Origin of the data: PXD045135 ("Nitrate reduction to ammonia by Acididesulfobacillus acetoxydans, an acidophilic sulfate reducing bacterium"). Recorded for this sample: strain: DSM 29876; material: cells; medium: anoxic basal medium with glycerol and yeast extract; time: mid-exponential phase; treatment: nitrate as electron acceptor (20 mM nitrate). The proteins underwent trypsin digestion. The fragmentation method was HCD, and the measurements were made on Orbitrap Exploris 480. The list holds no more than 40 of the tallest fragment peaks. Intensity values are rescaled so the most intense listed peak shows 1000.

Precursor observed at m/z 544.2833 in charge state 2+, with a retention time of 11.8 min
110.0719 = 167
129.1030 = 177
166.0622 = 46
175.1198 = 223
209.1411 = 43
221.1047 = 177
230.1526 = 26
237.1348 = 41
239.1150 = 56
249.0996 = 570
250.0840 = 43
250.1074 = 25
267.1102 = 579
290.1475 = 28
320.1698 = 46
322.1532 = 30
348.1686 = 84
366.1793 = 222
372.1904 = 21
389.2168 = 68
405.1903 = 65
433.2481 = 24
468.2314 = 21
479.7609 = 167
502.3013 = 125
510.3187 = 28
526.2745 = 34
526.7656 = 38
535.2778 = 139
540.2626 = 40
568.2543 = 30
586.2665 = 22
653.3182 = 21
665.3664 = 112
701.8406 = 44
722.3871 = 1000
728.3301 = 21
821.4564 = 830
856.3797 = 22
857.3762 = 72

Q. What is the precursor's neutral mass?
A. The neutral mass is 1086.552 Da, from (m/z − 1.00728) × 2.

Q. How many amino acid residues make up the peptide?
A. A total of 9 residues.

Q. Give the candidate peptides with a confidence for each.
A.
- EHVGYIVDR (confidence 99%)

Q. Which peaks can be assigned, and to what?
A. Imm-H 110.0719, y1+ 175.1198, int(HV-CO) 209.1411, int(HV) 237.1348, a2+ 239.1150, b2-H2O+ 249.0996, b2+ 267.1102, y2+ 290.1475, b3-H2O+ 348.1686, b3+ 366.1793, y3-NH3+ 372.1904, y3+ 389.2168, b4-H2O+ 405.1903, int(VGYI) 433.2481, y8++ 479.7609, y4+ 502.3013, precursor-H2O++ 535.2778, b5-H2O+ 568.2543, b5+ 586.2665, y5+ 665.3664, y6+ 722.3871, y7+ 821.4564

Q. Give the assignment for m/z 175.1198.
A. m/z 175.1198 represents y1+, namely the last residue (R), charge 1+.

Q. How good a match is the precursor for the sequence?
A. The calculated m/z is 544.2802, so the error is +5.7 ppm.